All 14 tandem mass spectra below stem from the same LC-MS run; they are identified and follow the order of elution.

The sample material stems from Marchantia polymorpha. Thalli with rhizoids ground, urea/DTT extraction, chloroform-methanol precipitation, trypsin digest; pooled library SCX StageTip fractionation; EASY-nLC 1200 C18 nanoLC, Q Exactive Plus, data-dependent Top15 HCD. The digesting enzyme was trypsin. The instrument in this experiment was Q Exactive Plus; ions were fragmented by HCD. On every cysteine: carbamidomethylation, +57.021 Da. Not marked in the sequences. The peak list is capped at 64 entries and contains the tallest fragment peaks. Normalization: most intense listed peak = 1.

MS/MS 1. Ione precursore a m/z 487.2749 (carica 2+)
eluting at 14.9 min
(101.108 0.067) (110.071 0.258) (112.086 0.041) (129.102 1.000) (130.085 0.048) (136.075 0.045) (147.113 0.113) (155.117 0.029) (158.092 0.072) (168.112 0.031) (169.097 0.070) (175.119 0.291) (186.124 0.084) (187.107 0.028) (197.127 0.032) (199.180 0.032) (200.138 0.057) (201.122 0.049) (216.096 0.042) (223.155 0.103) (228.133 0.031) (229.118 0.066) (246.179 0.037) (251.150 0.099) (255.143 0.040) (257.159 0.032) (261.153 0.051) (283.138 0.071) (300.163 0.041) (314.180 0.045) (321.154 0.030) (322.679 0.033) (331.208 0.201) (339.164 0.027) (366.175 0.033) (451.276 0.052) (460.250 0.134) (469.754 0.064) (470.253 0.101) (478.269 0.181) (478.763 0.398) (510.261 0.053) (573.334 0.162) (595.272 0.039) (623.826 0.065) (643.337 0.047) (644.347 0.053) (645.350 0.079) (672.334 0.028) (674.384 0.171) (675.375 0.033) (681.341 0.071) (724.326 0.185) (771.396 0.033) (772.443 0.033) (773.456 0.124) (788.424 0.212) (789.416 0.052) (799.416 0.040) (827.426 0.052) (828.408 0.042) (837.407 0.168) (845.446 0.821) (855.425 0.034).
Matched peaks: 101.108 a1; 112.086 Imm-R-17; 158.092 y1-17; 168.112 b2-18; 169.097 b2-17; 175.119 y1; 186.124 b2; 216.096 int NT; 257.159 y2-17; 283.138 b3-17; 300.163 b3; 314.180 y3-17; 331.208 y3; 460.250 y4; 478.269 parent-18^2+; 478.763 parent-17^2+; 573.334 y5; 643.337 b6; 674.384 y6; 771.396 y7-17; 788.424 y7; 845.446 y8
Match: KGNTLEGVR [99%]
Error: +0.0 ppm | Observed mass: 972.535 Da | Stretches of unproven order: G7-V8

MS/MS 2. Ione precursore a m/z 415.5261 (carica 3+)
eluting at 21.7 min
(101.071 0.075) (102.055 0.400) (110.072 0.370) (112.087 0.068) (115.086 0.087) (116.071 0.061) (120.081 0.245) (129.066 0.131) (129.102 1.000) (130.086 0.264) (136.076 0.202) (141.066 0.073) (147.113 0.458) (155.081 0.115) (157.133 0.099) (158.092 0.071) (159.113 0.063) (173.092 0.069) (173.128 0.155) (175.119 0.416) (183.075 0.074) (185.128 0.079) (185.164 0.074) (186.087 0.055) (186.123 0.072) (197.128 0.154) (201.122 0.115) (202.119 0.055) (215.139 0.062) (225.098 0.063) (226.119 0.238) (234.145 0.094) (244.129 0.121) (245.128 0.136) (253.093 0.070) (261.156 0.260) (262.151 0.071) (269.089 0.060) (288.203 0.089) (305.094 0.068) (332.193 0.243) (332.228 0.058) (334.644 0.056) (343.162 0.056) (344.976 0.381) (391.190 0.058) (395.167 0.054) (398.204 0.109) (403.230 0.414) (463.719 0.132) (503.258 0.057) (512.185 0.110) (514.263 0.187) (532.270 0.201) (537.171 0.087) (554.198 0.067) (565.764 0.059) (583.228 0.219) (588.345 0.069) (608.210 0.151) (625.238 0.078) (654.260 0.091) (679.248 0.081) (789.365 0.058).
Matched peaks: 102.055 Imm-E; 110.072 Imm-H; 120.081 Imm-F; 129.102 y1-18; 130.086 y1-17; 147.113 y1; 202.119 y4^2+; 244.129 y2-17; 261.156 y2; 332.193 y3; 343.162 int AAEA; 395.167 int HDAA; 403.230 y4; 463.719 y9^2+; 514.263 y5-18; 532.270 y5; 554.198 b5-17; 565.764 y11^2+; 625.238 b6-17; 789.365 y8
Match: NGFHDAAEAANK [99%]
Error: -1.4 ppm | Observed mass: 1243.556 Da | Stretches of unproven order: G2-F3, D5-A7

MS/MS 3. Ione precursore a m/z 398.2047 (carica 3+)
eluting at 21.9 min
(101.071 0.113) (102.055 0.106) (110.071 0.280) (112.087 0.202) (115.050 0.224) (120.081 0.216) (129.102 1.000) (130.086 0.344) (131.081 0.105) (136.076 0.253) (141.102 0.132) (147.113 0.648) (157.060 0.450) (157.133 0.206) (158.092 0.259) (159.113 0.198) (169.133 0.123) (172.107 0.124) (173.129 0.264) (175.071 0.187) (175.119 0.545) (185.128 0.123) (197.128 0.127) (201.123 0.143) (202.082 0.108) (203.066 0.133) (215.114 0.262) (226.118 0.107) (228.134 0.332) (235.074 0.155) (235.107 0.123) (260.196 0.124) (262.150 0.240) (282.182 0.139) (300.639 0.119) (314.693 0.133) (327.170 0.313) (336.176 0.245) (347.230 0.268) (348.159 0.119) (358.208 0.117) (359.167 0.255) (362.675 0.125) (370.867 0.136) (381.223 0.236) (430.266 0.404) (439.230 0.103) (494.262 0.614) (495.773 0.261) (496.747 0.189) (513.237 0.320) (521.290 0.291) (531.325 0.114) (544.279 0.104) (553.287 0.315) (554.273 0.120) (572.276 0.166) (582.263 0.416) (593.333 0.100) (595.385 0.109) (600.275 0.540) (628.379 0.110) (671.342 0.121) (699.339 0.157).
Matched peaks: 112.087 Imm-R-17; 129.102 y1-18; 130.086 y1-17; 147.113 y1; 175.071 a2; 203.066 b2; 260.196 y2; 300.639 b6^2+; 347.230 y3; 348.159 int M(ox)SL; 359.167 b3; 430.266 y4-64; 494.262 y4; 495.773 y9^2+; 513.237 b5; 521.290 y10-64^2+; 544.279 y10-18^2+; 553.287 y10^2+; 572.276 a6; 582.263 b6-18; 593.333 y5; 600.275 b6; 671.342 a7; 699.339 b7
Match: SDRPGSVM(ox)SLK [99%]
Error: +0.4 ppm | Observed mass: 1191.592 Da | Stretches of unproven order: P4-G5

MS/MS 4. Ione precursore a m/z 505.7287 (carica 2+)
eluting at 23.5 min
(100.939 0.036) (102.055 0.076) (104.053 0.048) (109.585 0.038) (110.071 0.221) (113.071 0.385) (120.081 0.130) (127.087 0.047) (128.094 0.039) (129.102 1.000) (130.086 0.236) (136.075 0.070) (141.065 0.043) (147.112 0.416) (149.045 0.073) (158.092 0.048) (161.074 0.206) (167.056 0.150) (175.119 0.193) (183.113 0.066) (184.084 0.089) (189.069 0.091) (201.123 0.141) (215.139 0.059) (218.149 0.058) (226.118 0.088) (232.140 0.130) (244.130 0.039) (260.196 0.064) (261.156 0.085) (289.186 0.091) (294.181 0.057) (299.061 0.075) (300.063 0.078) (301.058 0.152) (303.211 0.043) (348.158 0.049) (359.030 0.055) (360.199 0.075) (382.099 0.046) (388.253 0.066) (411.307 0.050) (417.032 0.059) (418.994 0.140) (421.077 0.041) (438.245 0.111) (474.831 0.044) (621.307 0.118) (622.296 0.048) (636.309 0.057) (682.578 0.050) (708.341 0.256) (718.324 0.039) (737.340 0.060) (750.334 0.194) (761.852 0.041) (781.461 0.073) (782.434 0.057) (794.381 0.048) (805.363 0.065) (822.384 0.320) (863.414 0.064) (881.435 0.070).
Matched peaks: 104.053 Imm-M; 120.081 Imm-F; 158.092 y1-17; 161.074 a2; 175.119 y1; 189.069 b2; 232.140 y2; 360.199 y3; 621.307 y5; 708.341 y6; 805.363 y7-17; 822.384 y7
Match: GMNSNFQGR [99%]
Error: +2.9 ppm | Observed mass: 1009.443 Da | Stretches of unproven order: G1-M2, N5-F6

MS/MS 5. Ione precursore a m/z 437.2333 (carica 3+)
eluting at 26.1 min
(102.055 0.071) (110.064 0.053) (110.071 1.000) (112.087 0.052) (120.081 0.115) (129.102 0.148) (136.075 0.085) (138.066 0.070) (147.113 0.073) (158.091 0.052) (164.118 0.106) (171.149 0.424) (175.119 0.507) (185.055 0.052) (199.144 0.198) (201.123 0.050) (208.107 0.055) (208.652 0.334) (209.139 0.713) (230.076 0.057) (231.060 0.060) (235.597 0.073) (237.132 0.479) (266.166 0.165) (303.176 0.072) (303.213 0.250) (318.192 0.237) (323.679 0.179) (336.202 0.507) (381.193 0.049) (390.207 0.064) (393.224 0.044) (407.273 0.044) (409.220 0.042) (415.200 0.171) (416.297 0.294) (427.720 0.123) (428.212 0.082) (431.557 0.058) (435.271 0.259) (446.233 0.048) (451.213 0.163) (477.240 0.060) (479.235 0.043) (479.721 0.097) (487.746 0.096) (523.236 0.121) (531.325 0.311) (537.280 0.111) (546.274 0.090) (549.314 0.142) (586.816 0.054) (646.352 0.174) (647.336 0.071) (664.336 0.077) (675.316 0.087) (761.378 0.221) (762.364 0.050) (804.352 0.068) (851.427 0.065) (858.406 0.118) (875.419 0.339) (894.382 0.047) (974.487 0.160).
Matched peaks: 110.064 b2-18^2+; 110.071 Imm-H; 112.087 Imm-R-17; 158.091 y1-17; 171.149 int VV-28; 175.119 y1; 199.144 int VV; 208.652 y3^2+; 209.139 a2; 230.076 int ND; 231.060 int DD; 237.132 b2; 266.166 y4^2+; 303.213 y2; 318.192 b3-18; 323.679 y5^2+; 336.202 b3; 381.193 y6^2+; 407.273 a4; 416.297 y3; 428.212 int VVND; 431.557 parent-17^3+; 435.271 b4; 479.235 y8-17^2+; 487.746 y8^2+; 531.325 y4; 537.280 y9^2+; 549.314 b5; 586.816 y10^2+; 646.352 y5; 664.336 b6; 761.378 y6; 875.419 y7; 894.382 b8; 974.487 y8
Match: HVVVNDDDLKR [99%]
Error: -0.4 ppm | Observed mass: 1308.678 Da | Stretches of unproven order: none

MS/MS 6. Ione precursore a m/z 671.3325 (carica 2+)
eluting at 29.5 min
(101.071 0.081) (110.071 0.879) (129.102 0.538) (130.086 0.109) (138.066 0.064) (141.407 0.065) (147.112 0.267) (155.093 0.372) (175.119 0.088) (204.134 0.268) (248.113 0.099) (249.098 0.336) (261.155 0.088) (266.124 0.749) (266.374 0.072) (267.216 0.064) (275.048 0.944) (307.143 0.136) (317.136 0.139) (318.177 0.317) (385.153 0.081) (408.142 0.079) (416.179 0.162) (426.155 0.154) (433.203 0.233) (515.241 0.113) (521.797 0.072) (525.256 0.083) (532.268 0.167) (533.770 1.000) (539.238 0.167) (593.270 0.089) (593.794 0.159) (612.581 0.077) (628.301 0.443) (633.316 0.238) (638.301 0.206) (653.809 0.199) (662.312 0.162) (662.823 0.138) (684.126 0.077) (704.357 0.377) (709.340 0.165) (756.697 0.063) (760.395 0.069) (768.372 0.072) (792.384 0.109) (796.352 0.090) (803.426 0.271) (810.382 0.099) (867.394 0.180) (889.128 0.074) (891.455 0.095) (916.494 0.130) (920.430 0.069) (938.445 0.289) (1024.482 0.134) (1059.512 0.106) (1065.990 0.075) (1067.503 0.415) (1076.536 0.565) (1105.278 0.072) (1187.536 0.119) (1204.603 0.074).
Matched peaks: 101.071 Imm-Q; 110.071 Imm-H; 129.102 y1-18; 130.086 y1-17; 147.112 y1; 204.134 y2; 248.113 b2-18; 249.098 b2-17; 266.124 b2; 318.177 y3; 408.142 b3-18; 416.179 y4-17; 426.155 b3; 433.203 y4; 515.241 y5-17; 532.268 y5; 539.238 b4; 593.794 y11-18^2+; 633.316 y6; 638.301 b5; 662.823 parent-17^2+; 704.357 y7; 709.340 b6; 792.384 b7-18; 803.426 y8; 810.382 b7; 891.455 b8-18; 916.494 y9; 1024.482 b9; 1059.512 y10-17; 1076.536 y10; 1204.603 y11
Match: HQCIVATVDNGK [99%]
Error: -0.2 ppm | Observed mass: 1340.650 Da | Stretches of unproven order: none

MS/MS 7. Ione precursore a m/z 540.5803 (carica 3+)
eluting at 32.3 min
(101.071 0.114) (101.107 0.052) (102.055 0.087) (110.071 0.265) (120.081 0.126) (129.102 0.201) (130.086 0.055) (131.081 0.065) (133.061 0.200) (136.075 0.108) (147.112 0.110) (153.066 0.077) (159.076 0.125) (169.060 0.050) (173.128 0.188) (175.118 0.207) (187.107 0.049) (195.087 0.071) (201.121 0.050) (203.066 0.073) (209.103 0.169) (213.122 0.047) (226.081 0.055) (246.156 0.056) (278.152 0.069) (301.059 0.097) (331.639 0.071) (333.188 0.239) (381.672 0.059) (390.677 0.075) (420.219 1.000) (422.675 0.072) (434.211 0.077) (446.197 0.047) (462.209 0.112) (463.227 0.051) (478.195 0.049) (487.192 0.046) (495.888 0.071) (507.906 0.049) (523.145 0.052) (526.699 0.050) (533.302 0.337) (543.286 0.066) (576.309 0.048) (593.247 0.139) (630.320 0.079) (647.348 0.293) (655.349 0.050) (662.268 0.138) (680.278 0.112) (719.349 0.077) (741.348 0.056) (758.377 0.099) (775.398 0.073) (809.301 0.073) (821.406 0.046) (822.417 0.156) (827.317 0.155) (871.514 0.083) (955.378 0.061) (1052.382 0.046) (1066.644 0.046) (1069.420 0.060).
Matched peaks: 101.071 Imm-Q; 102.055 a1; 110.071 Imm-H; 159.076 a2; 169.060 b2-18; 173.128 int IS-28; 175.118 y1; 195.087 int GH; 201.121 int IS; 246.156 y2; 333.188 y3; 420.219 y4; 462.209 b5-18; 478.195 b9-18^2+; 487.192 b9^2+; 533.302 y5; 593.247 b6-18; 630.320 y6-17; 647.348 y6; 680.278 b7-18; 758.377 y7-17; 775.398 y7; 827.317 b8-18; 955.378 b9-18; 1069.420 b10-18
Match: EGVGHMSM(ox)QNISSAR [95%]
Error: -0.1 ppm | Species: Marchantia polymorpha | Observed mass: 1618.719 Da | Stretches of unproven order: E1-M8

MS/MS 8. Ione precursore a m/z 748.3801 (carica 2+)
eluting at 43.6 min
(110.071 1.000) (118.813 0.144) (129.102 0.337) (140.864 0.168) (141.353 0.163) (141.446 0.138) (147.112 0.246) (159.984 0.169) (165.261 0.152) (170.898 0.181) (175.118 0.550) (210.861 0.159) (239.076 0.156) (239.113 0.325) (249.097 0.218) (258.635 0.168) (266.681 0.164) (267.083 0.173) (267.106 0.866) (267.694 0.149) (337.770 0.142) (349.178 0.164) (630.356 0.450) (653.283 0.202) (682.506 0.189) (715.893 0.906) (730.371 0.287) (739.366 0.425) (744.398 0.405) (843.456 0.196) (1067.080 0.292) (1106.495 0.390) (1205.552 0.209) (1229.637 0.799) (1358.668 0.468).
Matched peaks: 110.071 Imm-H; 175.118 y1; 239.113 a2; 249.097 b2-18; 267.106 b2; 349.178 y3; 630.356 y6; 653.283 b6; 739.366 parent-18^2+; 744.398 y7; 843.456 y8; 1229.637 y12; 1358.668 y13
Match: HEDGTLVNPAISSR [99%]
Error: +2.0 ppm | Species: Marchantia polymorpha | Observed mass: 1494.746 Da | Stretches of unproven order: D3-L6, P9-I11

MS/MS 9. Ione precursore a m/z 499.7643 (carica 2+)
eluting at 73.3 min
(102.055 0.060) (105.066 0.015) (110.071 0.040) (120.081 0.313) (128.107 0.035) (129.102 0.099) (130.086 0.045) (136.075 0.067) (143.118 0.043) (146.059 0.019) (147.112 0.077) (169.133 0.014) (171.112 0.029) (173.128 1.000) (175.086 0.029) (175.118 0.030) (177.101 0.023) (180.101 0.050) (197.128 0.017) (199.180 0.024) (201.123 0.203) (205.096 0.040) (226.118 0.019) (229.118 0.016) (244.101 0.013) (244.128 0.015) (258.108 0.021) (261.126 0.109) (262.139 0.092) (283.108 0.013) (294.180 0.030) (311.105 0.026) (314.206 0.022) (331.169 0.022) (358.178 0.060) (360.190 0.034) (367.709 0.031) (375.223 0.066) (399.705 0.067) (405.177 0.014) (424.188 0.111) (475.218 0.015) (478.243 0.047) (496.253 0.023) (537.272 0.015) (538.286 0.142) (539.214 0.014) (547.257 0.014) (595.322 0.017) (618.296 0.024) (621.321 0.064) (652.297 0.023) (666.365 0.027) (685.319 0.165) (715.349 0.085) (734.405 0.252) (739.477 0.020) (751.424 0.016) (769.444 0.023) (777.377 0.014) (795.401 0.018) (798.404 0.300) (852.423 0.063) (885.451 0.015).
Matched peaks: 129.102 y1-18; 130.086 y1-17; 136.075 Imm-Y; 147.112 y1; 173.128 a2; 201.123 b2; 229.118 int LD; 244.128 y2-18; 261.126 int IM(ox); 262.139 y2; 283.108 int M(ox)Y-28; 311.105 int M(ox)Y; 314.206 b3; 367.709 y6-64^2+; 375.223 y3; 399.705 y6^2+; 424.188 int IM(ox)Y; 537.272 int IIM(ox)Y; 538.286 y4; 539.214 int M(ox)YLD; 621.321 y5-64; 685.319 y5; 734.405 y6-64; 798.404 y6
Match: SIIM(ox)YLDK [99%]
Error: -1.4 ppm | Species: Marchantia polymorpha | Observed mass: 997.514 Da | Stretches of unproven order: S1-I2

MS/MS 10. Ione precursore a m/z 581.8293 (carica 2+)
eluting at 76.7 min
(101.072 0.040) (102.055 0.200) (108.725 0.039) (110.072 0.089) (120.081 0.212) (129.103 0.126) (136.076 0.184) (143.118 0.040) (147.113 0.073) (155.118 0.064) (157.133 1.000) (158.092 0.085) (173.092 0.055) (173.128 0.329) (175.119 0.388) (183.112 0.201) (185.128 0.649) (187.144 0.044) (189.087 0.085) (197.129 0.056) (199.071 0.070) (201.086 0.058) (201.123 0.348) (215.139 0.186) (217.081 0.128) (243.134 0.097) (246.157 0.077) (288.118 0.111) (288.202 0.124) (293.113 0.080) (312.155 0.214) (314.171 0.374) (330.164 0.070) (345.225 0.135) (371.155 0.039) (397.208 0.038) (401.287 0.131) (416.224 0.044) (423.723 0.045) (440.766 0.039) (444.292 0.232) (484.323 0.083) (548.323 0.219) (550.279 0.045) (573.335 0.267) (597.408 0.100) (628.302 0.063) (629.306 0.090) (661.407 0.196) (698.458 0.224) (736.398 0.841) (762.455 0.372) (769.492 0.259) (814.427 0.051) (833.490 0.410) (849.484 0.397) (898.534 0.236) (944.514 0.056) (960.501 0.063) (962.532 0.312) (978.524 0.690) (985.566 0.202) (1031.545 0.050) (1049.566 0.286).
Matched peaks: 102.055 Imm-E; 158.092 y1-17; 173.128 a2; 175.119 y1; 183.112 b2-18; 201.123 b2; 288.118 int SEA; 288.202 y2; 312.155 b3-18; 330.164 b3; 401.287 y3; 484.323 y4-64; 548.323 y4; 597.408 y5-64; 661.407 y5; 698.458 y6-64; 762.455 y6; 769.492 y7-64; 833.490 y7; 898.534 y8-64; 944.514 y8-18; 962.532 y8; 985.566 y9-64; 1049.566 y9
Match: LSEATLM(ox)LLR [99%]
Error: +1.1 ppm | Observed mass: 1161.644 Da | Stretches of unproven order: none

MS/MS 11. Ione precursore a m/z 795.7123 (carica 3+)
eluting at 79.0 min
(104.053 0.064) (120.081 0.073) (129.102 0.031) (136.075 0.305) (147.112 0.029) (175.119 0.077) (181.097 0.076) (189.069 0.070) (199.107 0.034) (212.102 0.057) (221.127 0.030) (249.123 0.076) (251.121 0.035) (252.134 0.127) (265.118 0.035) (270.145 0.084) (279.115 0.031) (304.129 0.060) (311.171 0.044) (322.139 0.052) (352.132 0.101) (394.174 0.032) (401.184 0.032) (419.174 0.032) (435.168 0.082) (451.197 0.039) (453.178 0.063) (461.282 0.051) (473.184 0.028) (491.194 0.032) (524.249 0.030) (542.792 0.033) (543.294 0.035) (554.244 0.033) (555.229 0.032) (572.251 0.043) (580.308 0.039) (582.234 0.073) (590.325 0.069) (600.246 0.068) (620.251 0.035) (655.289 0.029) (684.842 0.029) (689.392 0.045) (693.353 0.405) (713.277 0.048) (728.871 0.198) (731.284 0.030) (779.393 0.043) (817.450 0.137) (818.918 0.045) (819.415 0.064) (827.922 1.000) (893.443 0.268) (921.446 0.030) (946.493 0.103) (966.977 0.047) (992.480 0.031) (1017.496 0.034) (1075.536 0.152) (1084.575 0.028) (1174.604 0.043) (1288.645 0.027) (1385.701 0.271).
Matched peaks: 104.053 Imm-M; 120.081 Imm-F; 136.075 Imm-Y; 175.119 y1; 181.097 int PT-18; 189.069 b2; 199.107 int PT; 212.102 int PN; 221.127 int TF-28; 249.123 int TF; 251.121 int FM-28; 252.134 int PTA-18; 265.118 int YT; 270.145 int PTA; 279.115 int FM; 304.129 int GYT-18; 311.171 int PNV; 322.139 int GYT; 352.132 b3; 401.184 int MPTA; 435.168 b4-18; 453.178 b4; 461.282 y4; 572.251 a5; 580.308 int PTAPNV; 582.234 b5-18; 590.325 y5; 600.246 b5; 684.842 y13-17^2+; 689.392 y6; 693.353 y13^2+; 713.277 b6-18; 728.871 y14^2+; 731.284 b6; 779.393 y15^2+; 817.450 y8; 818.918 y16-18^2+; 819.415 y16-17^2+; 827.922 y16^2+; 893.443 y17^2+; 946.493 y9; 966.977 y18^2+; 1017.496 y19^2+; 1075.536 y10; 1174.604 y11; 1288.645 y12; 1385.701 y13
Match: MGYTFMPTAPNVEEGAVEASKR [99%]
Error: +0.4 ppm | Observed mass: 2384.115 Da | Stretches of unproven order: M1-G2, G15-A16, A19-K21

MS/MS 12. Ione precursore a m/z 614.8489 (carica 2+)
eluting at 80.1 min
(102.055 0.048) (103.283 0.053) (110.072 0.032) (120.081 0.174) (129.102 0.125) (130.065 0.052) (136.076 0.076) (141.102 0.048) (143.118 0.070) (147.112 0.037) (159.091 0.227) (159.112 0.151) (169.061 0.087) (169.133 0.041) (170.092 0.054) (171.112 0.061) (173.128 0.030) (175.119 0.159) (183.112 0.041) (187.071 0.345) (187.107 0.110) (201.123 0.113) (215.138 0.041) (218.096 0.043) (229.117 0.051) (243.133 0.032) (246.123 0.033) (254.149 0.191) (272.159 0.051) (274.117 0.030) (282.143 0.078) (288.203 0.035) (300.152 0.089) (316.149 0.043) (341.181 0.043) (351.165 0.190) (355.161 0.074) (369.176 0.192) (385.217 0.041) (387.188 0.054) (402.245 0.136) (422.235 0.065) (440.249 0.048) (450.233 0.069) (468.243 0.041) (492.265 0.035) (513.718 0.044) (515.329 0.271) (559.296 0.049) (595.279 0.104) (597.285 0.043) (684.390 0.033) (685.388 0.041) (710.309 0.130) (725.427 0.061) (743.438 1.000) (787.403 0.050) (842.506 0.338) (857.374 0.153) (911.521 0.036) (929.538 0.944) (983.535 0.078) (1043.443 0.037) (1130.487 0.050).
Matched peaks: 102.055 a1; 143.118 int GI-28; 169.061 b2-18; 171.112 int GI; 173.128 int IS-28; 175.119 y1; 183.112 int IS-18; 187.071 b2; 201.123 int IS; 229.117 int VE; 272.159 a3; 282.143 b3-18; 288.203 y2; 300.152 b3; 316.149 int SVE; 369.176 b4-18; 385.217 y3-17; 387.188 b4; 402.245 y3; 468.243 b5-18; 515.329 y4; 597.285 b6-18; 725.427 y6-18; 743.438 y6; 842.506 y7; 911.521 y8-18; 929.538 y8
Match: EGISVEVINLR [99%]
Error: +0.8 ppm | Observed mass: 1227.683 Da | Stretches of unproven order: E1-G2, E6-V7
Likely interfering peptide: VSWFDGSFER/2 at m/z 615.28, with 187.107 b2; 595.279 y5; 710.309 y6; 857.374 y7; 1130.487 y9

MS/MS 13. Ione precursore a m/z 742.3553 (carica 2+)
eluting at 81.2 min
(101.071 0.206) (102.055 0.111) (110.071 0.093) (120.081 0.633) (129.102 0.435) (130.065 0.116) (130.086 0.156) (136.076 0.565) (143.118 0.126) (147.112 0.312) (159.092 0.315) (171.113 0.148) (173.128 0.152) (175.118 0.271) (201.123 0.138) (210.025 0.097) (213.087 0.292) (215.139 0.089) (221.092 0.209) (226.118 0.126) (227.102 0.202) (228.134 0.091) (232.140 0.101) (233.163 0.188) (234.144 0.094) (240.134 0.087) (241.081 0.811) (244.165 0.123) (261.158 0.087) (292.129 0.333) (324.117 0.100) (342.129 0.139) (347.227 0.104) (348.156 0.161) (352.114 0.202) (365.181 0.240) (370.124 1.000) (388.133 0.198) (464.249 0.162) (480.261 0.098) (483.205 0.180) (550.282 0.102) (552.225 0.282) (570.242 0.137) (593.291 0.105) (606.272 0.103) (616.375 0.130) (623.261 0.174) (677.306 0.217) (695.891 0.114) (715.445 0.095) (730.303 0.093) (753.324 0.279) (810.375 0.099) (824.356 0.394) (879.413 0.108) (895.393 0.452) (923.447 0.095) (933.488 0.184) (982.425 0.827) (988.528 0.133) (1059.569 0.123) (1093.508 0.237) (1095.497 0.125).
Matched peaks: 102.055 Imm-E; 120.081 Imm-F; 129.102 y1-18; 130.086 y1-17; 136.076 Imm-Y; 147.112 y1; 159.092 Imm-W; 221.092 b2; 228.134 int GAV; 292.129 b3; 480.261 y3; 933.488 y8; 1093.508 y9
Match: YGAVCGPEAVWFK [99%]
Error: -0.4 ppm | Species: Marchantia polymorpha | Observed mass: 1482.696 Da | Stretches of unproven order: Y1-G2, G6-V10, W11-F12

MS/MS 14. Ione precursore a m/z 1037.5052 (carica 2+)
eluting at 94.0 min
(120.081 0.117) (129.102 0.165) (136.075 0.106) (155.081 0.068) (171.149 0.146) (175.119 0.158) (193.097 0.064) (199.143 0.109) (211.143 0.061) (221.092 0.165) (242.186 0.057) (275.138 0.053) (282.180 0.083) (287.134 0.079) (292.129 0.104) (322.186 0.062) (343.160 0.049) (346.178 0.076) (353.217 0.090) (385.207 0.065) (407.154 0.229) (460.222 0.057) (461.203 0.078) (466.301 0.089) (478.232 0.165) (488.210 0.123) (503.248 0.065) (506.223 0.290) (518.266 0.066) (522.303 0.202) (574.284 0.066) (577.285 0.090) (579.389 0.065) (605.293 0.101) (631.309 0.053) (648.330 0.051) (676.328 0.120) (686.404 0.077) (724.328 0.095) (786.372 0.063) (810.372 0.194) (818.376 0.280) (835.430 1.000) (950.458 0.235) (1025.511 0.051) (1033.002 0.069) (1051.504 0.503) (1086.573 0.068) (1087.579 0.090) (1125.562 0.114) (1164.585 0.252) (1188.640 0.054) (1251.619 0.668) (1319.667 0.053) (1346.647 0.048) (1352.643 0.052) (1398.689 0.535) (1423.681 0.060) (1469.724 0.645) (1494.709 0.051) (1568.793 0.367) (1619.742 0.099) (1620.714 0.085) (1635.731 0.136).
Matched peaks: 120.081 Imm-F; 136.075 Imm-Y; 171.149 int VV-28; 175.119 y1; 193.097 a2; 199.143 int VV; 221.092 b2; 292.129 b3; 322.186 y2; 385.207 int ADVV; 407.154 b4; 478.232 a5; 488.210 b5-18; 506.223 b5; 522.303 y4; 574.284 y10-17^2+; 605.293 b6; 648.330 a7; 676.328 b7; 835.430 y7; 950.458 y8; 1051.504 y9; 1164.585 y10; 1251.619 y11; 1398.689 y12; 1469.724 y13; 1568.793 y14
Match: GYADVVAFSLTDPTDTVFR [99%]
Error: -4.6 ppm | Species: Marchantia polymorpha | Observed mass: 2072.996 Da | Stretches of unproven order: G1-Y2, P13-D15, T16-V17
Likely interfering peptide: APLAILAAEFDSSTPVETIK/2 at m/z 1037.06, with 282.180 b3; 353.217 b4; 466.301 b5; 579.389 b6; 686.404 y6